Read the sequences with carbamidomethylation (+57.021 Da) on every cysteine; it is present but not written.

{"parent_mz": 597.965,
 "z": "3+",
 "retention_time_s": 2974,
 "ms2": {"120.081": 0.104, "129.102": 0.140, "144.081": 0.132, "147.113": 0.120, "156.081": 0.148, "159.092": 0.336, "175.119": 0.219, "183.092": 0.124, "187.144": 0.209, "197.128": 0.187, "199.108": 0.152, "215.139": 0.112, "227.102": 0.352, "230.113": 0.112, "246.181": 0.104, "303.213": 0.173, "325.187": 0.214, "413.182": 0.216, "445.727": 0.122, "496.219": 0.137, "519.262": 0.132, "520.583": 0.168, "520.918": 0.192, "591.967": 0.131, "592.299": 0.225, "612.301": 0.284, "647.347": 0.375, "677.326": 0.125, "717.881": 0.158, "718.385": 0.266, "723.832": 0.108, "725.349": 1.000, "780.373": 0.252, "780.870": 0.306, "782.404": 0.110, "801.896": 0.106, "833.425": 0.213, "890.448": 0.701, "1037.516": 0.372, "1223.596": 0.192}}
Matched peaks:
- 175.119: y1
- 303.213: y2
- 647.347: y5
- 833.425: y6
- 890.448: y7
- 445.727: y7++
- 1037.516: y8
- 519.262: y8++
- 1223.596: y9
- 612.301: y9++
- 725.349: y11++
- 215.139: b2
- 780.373: y12-H2O++
- 780.870: y12-NH3++
- 197.128: b2-H2O
- 325.187: b3-H2O
- 187.144: a2
- 591.967: precursor-H2O+++
- 199.108: PE-CO internal
- 227.102: PE internal
- 230.113: TQ internal
- 413.182: PEW internal
- 120.081: imm. F
- 159.092: imm. W
- 592.299: precursor-H2O+++ isotope
Putative peptide: LTQPEWFGWSQEKR [very strong, 99%]
Elemental formula: C83H118N22O23
Matched intensity: 76%
Cleavages seen: 9 of 13
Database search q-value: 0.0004
From protein: Periplasmic oligopeptide-binding protein OppA (oppA, P23843)
Organism: Escherichia coli
Residues whose order the peaks leave open: L1-T2, P4-E5, S10-E12

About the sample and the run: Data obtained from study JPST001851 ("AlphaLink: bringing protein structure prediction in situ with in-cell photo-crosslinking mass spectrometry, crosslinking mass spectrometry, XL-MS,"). Source species: Escherichia coli. Photo-leucine labelled E. coli UV-crosslinked in cells; membrane enrichment, SDS-PAGE in-gel trypsin digestion, SCX then SEC fractionation; C18 nanoLC on Orbitrap Fusion Lumos, DDA, decision-tree HCD, Orbitrap MS2. Experimental condition: run type: fraction series; strain: K12; material: cells; treatment: photo-leucine labelling and in-cell UV crosslinking; dose: 0.75 mM photo-leucine; time: 22 h growth; medium: M9 minimal medium with 0.2% glucose; extract: membrane fraction, crosslinked peptides enriched by SCX and SEC; fraction: SCX20_SEC10. Proteolysis was carried out with trypsin. Measurements were performed with Orbitrap Fusion Lumos as the instrument.